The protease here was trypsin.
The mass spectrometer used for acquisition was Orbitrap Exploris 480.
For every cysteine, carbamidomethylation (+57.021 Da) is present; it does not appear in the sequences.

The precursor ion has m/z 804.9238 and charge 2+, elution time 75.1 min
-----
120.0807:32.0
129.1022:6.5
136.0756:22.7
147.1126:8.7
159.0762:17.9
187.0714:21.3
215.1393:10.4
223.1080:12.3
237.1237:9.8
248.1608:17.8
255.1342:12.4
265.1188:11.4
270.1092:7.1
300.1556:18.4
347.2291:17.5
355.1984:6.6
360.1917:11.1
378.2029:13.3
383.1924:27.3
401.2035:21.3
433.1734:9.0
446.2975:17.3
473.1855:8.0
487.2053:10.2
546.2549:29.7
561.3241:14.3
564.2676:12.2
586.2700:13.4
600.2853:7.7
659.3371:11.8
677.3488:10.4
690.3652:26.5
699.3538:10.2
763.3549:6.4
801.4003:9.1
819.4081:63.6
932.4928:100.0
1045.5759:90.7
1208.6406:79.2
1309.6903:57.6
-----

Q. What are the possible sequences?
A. N[Deamidated]ALTYLLEEDVVTK (99%)

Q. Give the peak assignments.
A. y1 (147.1126) | y2 (248.1608) | y3 (347.2291) | y4 (446.2975) | y5 (561.3241) | y6 (690.3652) | y7 (819.4081) | y8 (932.4928) | y9 (1045.5759) | y10 (1208.6406) | y11 (1309.6903) | b2 (187.0714) | b3 (300.1556) | b4 (401.2035) | b5 (564.2676) | b6 (677.3488) | y1-H2O (129.1022) | y7-H2O (801.4003) | b4-H2O (383.1924) | b5-H2O (546.2549) | b6-H2O (659.3371) | a2 (159.0762) | int LT (215.1393) | int TY-CO (237.1237) | int TY (265.1188) | int LTY-H2O (360.1917) | int LTY (378.2029) | int EEDV (473.1855) | int LEED (487.2053) | imm(Y) (136.0756)